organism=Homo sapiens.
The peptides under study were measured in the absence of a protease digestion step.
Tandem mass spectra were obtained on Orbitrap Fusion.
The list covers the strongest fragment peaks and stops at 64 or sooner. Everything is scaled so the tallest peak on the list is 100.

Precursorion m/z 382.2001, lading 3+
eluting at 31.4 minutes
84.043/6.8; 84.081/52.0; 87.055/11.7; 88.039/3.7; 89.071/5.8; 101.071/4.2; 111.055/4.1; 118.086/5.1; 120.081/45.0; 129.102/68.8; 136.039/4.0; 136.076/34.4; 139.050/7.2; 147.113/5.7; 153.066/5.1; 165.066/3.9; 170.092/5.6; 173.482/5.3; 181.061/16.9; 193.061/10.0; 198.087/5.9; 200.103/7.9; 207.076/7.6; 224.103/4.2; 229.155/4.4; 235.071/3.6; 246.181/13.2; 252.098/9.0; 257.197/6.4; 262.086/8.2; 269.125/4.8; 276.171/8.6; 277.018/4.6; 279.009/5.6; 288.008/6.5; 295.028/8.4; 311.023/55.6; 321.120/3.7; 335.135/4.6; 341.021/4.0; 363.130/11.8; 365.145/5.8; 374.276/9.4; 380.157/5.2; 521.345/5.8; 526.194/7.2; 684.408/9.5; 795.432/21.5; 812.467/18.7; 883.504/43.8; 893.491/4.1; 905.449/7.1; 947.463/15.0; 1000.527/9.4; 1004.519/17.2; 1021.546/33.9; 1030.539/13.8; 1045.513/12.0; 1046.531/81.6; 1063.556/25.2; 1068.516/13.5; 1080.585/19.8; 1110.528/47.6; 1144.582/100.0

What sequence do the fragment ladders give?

The neutral mass is 1143.578 Da for the 3+ precursor at m/z 382.2001.

y series read C-terminus first; origin at water plus a proton (19.018):
y1 118.086: +99.068 = V
y2 246.181: +128.095 = K
y3 374.276: +128.095 = K
y4 521.345: +147.069 = F
y5 684.408: +163.063 = Y
y6 812.467: +128.059 = Q
y7 883.504: +71.037 = A
y8 1030.539: +147.035 = M(+15.99)
From the last y ion up to MH+: 114.05 = N

It matches NM[Oxidation]AQYFKKV, which is 1143.575 Da by calculation.

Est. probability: 99%
Fragment annotation:
m/z 1144.582: prec
m/z 84.081: imm K-NH3
m/z 120.081: imm F
m/z 883.504: y7
m/z 136.076: imm Y
m/z 795.432: y6-NH3
m/z 812.467: y6
m/z 1030.539: y8
m/z 246.181: y2
m/z 87.055: a1
m/z 684.408: y5
m/z 374.276: y3
m/z 262.086: b2
m/z 84.043: imm Q-NH3
m/z 198.087: b2-CH4SO
m/z 521.345: y4
m/z 118.086: y1
m/z 269.125: b3-CH4SO
m/z 229.155: y2-NH3
m/z 101.071: imm Q